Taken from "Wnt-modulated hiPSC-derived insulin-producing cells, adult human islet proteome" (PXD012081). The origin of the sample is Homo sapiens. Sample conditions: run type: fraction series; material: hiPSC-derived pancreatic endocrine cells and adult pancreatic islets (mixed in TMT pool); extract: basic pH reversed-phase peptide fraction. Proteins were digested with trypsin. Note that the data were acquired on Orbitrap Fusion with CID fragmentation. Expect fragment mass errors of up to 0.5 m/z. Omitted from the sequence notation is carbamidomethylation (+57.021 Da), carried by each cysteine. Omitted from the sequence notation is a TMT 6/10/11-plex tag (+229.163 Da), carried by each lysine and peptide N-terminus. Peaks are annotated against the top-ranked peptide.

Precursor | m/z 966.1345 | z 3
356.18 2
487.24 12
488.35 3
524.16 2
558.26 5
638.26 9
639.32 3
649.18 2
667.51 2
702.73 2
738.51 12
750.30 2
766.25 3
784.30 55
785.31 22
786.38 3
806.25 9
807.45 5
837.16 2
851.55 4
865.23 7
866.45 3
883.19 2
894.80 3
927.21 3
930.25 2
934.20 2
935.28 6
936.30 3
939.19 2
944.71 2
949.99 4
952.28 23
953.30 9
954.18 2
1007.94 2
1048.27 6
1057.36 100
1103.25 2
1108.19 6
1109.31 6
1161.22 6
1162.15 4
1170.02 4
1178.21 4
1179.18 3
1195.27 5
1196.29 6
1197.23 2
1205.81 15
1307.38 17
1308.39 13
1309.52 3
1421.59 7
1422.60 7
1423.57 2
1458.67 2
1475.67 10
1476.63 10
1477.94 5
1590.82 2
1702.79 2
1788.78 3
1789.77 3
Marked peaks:
m/z 487.24: y6 or b2-H2O
m/z 558.26: y7
m/z 738.51: b11^2+
m/z 766.25: y9-H2O
m/z 784.30: y9
m/z 785.31: y9 M+1
m/z 883.19: y10
m/z 894.80: b14^2+
m/z 935.28: b6-NH3
m/z 936.30: b6-NH3 M+1
m/z 952.28: b6
m/z 953.30: b6 M+1
m/z 1057.36: b17^2+
m/z 1108.19: y12
m/z 1170.02: b19^2+
m/z 1195.27: y13
m/z 1205.81: b20^2+
m/z 1307.38: b9
m/z 1308.39: b9 M+1
m/z 1421.59: y15
m/z 1422.60: y15 M+1
m/z 1475.67: b11
m/z 1476.63: b11 M+1
m/z 1788.78: b14
m/z 1789.77: b14 M+1
Top candidate: FQSCLSPEEPAPESPQVPEAPGGSAV, probability 90%
Mods: only the fixed ones; Molecular formula: C123[13C]4H195N30[15N]O44S; Mass error: +0.6 ppm; Explained intensity: 72%; Bonds covered: 9 of 25; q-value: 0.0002; Protein: TSC22 domain family protein 3 (TSC22D3, Q99576); Protein's organism: Homo sapiens; Residues whose order the peaks leave open: F1-S6, P7-E9, P10-A11, P12-E13, P15-Q16, P18-E19, P21-V26